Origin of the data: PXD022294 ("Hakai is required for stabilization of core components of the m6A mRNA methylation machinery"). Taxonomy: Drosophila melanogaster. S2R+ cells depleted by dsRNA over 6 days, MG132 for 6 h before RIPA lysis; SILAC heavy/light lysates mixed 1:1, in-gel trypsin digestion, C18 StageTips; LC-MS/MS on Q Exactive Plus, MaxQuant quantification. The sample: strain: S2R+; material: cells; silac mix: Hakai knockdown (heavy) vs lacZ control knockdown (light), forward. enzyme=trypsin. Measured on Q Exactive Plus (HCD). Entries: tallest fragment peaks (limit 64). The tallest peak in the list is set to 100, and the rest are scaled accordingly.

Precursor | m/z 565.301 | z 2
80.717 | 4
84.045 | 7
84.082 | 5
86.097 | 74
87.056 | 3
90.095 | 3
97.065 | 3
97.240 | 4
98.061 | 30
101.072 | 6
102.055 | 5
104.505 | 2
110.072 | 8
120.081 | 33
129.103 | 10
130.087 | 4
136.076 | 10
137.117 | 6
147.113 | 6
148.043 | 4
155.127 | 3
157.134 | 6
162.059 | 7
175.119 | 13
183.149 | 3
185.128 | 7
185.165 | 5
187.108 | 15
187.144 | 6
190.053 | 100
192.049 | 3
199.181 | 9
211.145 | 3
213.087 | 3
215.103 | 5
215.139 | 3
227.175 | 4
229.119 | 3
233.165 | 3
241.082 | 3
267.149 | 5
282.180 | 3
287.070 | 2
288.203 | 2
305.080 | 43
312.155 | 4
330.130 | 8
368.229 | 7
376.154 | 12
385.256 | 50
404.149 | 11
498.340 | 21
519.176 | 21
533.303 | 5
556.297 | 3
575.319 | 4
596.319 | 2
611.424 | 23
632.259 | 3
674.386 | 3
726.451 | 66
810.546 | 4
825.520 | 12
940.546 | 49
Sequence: [Acetyl]-M[Oxidation]DVDLLPLR [very strong]
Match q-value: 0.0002
Protein: DNA polymerase epsilon subunit 2 (PolE2, Q9VRQ7)
Protein positions: 1-9
Peak labels:
190.05,b1
86.10,imm L/I
726.45,y6
385.26,y3
940.55,y8
305.08,b2
611.42,y5
519.18,b4
498.34,y4
187.11,internal-DV-CO
175.12,y1
376.15,a3
825.52,y7
404.15,b3
199.18,internal-LL-CO
330.13,internal-DVD
162.06,a1
368.23,y3-NH3
533.30,prec-CH4SO²⁺
215.10,internal-DV
227.18,internal-LL
229.12,internal-DL
241.08,b2-CH4SO
211.15,internal-LP
183.15,internal-LP-CO
556.30,prec-H2O²⁺
632.26,b5
288.20,y2
287.07,b2-H2O